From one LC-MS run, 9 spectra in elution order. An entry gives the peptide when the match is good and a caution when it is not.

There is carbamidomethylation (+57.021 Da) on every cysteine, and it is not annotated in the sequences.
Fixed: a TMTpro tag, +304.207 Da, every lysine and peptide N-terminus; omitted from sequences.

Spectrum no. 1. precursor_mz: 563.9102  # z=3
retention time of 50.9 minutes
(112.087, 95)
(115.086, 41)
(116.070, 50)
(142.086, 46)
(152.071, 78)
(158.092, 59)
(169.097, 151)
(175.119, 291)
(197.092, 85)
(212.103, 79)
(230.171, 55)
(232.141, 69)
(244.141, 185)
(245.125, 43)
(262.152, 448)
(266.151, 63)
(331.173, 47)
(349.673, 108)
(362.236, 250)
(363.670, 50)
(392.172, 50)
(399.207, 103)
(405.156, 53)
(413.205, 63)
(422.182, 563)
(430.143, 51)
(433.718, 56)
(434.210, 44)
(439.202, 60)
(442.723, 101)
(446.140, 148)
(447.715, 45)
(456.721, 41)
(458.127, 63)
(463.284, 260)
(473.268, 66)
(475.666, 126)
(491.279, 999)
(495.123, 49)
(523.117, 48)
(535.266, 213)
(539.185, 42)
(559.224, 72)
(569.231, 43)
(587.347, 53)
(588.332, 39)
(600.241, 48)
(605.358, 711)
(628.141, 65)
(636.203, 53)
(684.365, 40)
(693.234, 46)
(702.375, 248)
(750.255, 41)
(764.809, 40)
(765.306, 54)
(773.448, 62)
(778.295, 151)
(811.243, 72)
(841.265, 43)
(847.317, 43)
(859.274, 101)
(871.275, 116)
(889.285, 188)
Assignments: none made
Possible sequences: not identified

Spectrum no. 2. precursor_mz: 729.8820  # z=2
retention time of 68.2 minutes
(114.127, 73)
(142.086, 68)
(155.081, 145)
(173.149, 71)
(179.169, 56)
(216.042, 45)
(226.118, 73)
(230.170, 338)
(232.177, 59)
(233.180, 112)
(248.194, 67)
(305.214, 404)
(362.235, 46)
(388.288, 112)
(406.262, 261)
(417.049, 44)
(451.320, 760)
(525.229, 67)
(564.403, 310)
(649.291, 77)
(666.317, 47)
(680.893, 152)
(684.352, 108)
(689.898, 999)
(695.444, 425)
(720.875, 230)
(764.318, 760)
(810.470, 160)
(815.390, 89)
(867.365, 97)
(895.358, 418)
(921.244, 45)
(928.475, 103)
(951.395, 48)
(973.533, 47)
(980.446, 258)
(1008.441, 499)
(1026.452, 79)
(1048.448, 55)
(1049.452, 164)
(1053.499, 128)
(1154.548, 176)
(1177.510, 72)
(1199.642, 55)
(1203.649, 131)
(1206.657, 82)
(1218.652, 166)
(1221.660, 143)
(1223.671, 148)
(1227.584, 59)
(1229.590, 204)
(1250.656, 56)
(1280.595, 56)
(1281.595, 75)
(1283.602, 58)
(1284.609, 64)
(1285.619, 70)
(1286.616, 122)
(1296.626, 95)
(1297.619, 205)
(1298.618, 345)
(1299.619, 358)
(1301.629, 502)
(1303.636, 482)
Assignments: none made
Possible sequences: no reliable match

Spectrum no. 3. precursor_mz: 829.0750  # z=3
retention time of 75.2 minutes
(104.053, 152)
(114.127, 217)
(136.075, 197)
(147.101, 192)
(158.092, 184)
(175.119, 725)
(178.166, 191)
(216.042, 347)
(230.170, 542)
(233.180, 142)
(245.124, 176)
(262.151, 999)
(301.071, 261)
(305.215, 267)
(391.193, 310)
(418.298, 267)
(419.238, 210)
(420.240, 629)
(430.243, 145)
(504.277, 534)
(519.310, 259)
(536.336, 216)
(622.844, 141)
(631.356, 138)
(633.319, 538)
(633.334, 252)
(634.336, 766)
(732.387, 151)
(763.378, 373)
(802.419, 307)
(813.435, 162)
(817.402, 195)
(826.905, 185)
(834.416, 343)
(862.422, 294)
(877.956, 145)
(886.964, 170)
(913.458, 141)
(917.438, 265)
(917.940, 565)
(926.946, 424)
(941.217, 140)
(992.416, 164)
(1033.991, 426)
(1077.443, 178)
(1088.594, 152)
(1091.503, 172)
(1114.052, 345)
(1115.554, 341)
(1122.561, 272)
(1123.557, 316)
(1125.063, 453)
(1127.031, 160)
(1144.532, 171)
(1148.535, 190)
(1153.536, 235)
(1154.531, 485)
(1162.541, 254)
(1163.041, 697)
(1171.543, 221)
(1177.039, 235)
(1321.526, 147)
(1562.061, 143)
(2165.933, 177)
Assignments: y1 +R = 175.119, y2 +S = 262.151, y3 +E = 391.193, y4 +I = 504.277, y1-NH3 = 158.092, y2-NH3 = 245.124, Imm-M = 104.053, Imm-Y = 136.075, intact tag = 305.215
Possible sequences:
1. VCGHTYEEDAIVRM[Oxidation]IESR: 70%

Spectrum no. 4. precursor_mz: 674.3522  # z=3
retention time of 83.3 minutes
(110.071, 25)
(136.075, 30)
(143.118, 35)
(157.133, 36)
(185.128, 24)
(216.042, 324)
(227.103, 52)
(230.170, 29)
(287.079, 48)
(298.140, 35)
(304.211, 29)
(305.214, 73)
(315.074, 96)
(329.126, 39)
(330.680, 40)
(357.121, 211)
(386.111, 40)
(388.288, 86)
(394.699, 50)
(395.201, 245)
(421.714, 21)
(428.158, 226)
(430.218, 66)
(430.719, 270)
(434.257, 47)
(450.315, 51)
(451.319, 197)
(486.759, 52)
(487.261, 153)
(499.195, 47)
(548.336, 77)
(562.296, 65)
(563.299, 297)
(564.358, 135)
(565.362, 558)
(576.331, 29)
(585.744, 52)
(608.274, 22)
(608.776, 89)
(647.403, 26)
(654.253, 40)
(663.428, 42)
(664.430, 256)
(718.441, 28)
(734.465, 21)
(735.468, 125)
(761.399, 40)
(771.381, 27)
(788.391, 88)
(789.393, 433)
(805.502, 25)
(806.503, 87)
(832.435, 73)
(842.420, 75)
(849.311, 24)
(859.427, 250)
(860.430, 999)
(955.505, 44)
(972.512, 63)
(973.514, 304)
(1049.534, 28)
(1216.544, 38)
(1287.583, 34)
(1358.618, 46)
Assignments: y1 +K = 451.319, y2 2+ +R = 304.211, b1 +E = 434.257, b2 +E = 563.299, intact tag = 305.214
Possible sequences:
1. EEALQMSS[Phospho]PGRK: 30%
2. EEALQMS[Phospho]SPGRK: 10%

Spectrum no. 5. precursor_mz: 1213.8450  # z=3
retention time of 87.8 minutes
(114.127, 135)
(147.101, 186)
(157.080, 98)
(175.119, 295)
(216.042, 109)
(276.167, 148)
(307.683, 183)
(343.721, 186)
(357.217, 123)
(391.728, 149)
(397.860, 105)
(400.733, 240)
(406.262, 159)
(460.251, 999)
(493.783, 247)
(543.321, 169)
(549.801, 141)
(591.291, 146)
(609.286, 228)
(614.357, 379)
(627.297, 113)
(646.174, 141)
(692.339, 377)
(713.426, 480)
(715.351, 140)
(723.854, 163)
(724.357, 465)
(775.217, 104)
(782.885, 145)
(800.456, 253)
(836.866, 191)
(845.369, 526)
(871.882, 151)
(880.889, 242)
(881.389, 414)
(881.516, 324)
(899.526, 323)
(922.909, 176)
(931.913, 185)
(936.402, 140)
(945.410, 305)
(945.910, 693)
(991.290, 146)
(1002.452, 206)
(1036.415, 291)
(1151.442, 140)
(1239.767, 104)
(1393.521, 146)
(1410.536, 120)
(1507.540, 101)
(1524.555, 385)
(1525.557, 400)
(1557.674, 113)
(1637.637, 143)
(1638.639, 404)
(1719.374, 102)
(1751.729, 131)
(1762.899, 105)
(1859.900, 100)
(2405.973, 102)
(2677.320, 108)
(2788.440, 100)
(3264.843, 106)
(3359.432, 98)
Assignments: y1 +R = 175.119, y2 +T = 276.167, y4 +PS = 460.251, y5 +M = 591.291, y6 +T = 692.339, y8 +TY[Phospho] = 1036.415, y9 +D = 1151.442, y12 +DEE = 1524.555, y13 +I = 1637.637, b1 +T = 406.262, b2 +H = 543.321, b3 +A = 614.357, b3 2+ = 307.683, b4 +V = 713.426, b4 2+ = 357.217, b5 +S = 800.456, b5 2+ = 400.733, b6 +V = 899.526, b7 2+ +S = 493.783, b11 2+ = 723.854, b12 2+ +Y[Phospho] = 845.369, b13 2+ +A = 880.889, b14 2+ +E = 945.410, y12-NH3 = 1507.540, b5-H2O 2+ = 391.728, b6-H2O = 881.516, b13-H2O 2+ = 871.882, b14-H2O 2+ = 936.402, Imm-Y(ph) = 216.042, b13 2+ isotope = 881.389, y12 isotope = 1525.557
Possible sequences:
1. THAVSVSETDDY[Phospho]AEIIDEEDTY[Phospho]TMPSTR: 99%

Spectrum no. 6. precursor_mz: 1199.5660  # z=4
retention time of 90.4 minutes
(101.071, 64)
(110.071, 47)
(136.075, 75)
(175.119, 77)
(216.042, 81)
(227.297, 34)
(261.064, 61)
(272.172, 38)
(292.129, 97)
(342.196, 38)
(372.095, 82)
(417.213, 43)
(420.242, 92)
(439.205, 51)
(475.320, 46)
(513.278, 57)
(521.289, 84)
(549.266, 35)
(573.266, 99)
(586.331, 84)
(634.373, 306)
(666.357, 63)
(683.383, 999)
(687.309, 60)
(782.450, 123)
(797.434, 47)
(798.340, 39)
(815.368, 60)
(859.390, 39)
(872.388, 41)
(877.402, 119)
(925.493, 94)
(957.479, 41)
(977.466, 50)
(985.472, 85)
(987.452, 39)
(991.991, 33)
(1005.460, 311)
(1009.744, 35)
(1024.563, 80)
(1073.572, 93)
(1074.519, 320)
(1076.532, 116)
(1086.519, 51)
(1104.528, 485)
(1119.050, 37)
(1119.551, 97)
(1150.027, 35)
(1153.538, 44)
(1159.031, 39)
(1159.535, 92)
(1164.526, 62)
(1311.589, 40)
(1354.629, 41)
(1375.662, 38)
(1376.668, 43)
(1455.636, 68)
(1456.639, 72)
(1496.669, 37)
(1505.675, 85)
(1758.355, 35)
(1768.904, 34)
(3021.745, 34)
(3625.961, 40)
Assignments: y1 +R = 175.119, y5 = 586.331, y6 +P = 683.383, y6 2+ = 342.196, y7 +V = 782.450, y9 +Y[Phospho]Q = 1153.538, y20 2+ = 1159.031, b1 +D = 420.242, b2 +T = 521.289, b3 +I = 634.373, b4 +Y[Phospho] = 877.402, b5 +Q = 1005.460, b6 +V = 1104.528, y6-NH3 = 666.357, y20-H2O 2+ = 1150.027, b4-H2O = 859.390, b5-H2O = 987.452, b6-H2O = 1086.519, a5 = 977.466, a6 = 1076.532, internal-YQ = 292.129, internal-Y[Phospho]Q = 372.095, internal-PPSYQ = 573.266, internal-PPSYQN = 687.309, Imm-Q = 101.071, Imm-H = 110.071, Imm-Y = 136.075, Imm-Y(ph) = 216.042, y20 2+ isotope = 1159.535
Possible sequences:
1. DTIY[Phospho]QVPPSYQNQGIYQVPTGHGTQEQEVY[Phospho]QVPPSVQR: 25%
2. DTIY[Phospho]QVPPSY[Phospho]QNQGIYQVPTGHGTQEQEVYQVPPSVQR: 25%
3. DTIY[Phospho]QVPPSYQNQGIY[Phospho]QVPTGHGTQEQEVYQVPPSVQR: 25%

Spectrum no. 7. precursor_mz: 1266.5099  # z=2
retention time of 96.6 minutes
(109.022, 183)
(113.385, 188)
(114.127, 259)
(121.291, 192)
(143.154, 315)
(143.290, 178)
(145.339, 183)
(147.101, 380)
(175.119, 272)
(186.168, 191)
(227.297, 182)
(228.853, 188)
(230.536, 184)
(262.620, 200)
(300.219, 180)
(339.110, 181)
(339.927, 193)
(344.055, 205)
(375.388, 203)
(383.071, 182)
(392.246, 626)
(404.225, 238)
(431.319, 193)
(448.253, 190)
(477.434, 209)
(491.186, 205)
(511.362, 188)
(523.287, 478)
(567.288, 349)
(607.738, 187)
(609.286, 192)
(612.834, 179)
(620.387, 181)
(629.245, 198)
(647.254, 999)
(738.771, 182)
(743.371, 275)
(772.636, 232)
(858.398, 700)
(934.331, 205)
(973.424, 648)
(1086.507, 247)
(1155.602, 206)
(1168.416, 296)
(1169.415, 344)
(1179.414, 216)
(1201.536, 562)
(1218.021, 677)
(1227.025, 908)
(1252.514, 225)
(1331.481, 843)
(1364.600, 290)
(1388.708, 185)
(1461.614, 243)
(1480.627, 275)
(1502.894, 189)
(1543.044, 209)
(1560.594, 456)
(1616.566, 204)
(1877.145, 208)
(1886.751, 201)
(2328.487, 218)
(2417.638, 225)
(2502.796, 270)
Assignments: y1 +R = 175.119, y4 +GTA = 404.225, y5 +Y[Phospho] = 647.254, y10 = 1168.416, y11 +Y = 1331.481, b1 +S = 392.246, b2 +M = 523.287, b4 +GY = 743.371, b5 +D = 858.398, b6 +D = 973.424, b7 +L = 1086.507, b8 +D = 1201.536, b9 +Y = 1364.600, y5-H2O = 629.245, y10 isotope = 1169.415
Possible sequences:
1. SMGYDDLDYGMMSDY[Phospho]GTAR: 90%
2. SMGYDDLDYGMMS[Phospho]DYGTAR: 5%

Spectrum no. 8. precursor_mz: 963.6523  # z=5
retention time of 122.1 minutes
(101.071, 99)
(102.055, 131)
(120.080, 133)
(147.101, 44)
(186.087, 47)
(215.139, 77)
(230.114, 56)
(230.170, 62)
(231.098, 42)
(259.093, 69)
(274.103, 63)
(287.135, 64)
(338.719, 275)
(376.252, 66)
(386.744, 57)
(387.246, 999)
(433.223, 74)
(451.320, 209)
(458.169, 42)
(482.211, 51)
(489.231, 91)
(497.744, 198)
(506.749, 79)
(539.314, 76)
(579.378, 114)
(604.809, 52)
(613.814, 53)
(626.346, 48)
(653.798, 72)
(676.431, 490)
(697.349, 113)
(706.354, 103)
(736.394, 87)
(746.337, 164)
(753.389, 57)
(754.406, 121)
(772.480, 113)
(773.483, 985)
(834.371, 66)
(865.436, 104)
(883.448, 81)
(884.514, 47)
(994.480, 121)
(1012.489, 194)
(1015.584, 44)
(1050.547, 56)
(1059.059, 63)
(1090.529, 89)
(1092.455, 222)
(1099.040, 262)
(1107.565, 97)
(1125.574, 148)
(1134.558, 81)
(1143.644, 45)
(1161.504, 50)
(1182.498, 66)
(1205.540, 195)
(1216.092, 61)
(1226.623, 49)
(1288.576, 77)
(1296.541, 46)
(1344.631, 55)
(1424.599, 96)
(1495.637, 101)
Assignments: y1 +K = 451.320, y2 +Q = 579.378, y3 +P = 676.431, y3 2+ = 338.719, y4 +P = 773.483, y4 2+ = 387.246, y6 +NQ = 1015.584, y7 +Q = 1143.644, y15 2+ = 1099.040, y16 2+ +A = 1134.558, y17 2+ +Y = 1216.092, b1 +A = 376.252, b2 +Y = 539.314, b4 +S[Phospho]Q = 834.371, b6 +EE = 1092.455, b7 +I = 1205.540, y5-NH3 = 884.514, y15-NH3 2+ = 1090.529, b4-H3PO4 = 736.394, b5-H3PO4 = 865.436, b6-H3PO4 = 994.480, b7-H3PO4 = 1107.565, b8-H2O = 1288.576, internal-QG = 186.087, internal-IT = 215.139, internal-TQ = 230.114, internal-ET = 231.098, internal-EE = 259.093, internal-TGD = 274.103, internal-TQG = 287.135, Imm-Q = 101.071, Imm-E = 102.055, Imm-F = 120.080
Possible sequences:
1. AYS[Phospho]QEEITQGFEETGDTLYAPY[Phospho]STHFQLQNQPPQK: 65%
2. AYS[Phospho]QEEITQGFEETGDTLY[Phospho]APYSTHFQLQNQPPQK: 5%

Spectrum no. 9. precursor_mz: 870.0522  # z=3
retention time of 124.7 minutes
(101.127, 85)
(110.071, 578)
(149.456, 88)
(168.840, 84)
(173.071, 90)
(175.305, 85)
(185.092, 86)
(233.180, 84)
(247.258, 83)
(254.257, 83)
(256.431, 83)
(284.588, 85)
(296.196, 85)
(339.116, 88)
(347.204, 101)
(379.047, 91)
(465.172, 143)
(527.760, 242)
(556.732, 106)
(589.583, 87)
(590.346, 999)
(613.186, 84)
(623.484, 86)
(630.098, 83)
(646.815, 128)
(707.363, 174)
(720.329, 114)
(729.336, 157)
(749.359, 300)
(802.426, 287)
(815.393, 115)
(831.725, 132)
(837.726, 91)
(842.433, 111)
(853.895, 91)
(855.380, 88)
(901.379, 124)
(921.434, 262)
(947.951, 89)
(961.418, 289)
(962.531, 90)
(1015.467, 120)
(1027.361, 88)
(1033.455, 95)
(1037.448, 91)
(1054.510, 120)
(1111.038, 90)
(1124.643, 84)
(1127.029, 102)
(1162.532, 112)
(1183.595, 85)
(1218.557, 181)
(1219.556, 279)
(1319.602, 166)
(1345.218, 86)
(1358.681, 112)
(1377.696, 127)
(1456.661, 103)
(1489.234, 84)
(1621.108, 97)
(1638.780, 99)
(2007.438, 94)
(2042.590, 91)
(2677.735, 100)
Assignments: y3 +ATR = 347.204, b3 +VAD = 590.346, b5 +PD = 802.426, b7 +HD = 1054.510, b7 2+ = 527.760, b9 2+ +HT = 646.815, y7-H3PO4 = 901.379, y10-H3PO4 = 1218.557, y11-H3PO4 = 1319.602, y12-H3PO4 = 1456.661, internal-DPDH = 465.172, Imm-H = 110.071
Possible sequences:
1. VADPDHDHTGFLT[Phospho]EY[Phospho]VATR: 85%

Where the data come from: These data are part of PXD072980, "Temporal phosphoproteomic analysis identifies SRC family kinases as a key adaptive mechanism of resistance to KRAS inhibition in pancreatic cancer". The sample material stems from Homo sapiens. The study asks how KRAS-mutant pancreatic cancer cells adapt to (K)RAS inhibitors, using temporal phosphotyrosine profiling after treatment of cell lines and patient-derived models. Treatment time points are multiplexed with TMT, so each run holds several conditions of one model. The sample: strain: SU.86.86; material: pancreatic cancer cells. The peptides result from digestion with trypsin. Instrument = Orbitrap Exploris 480; fragmentation = HCD.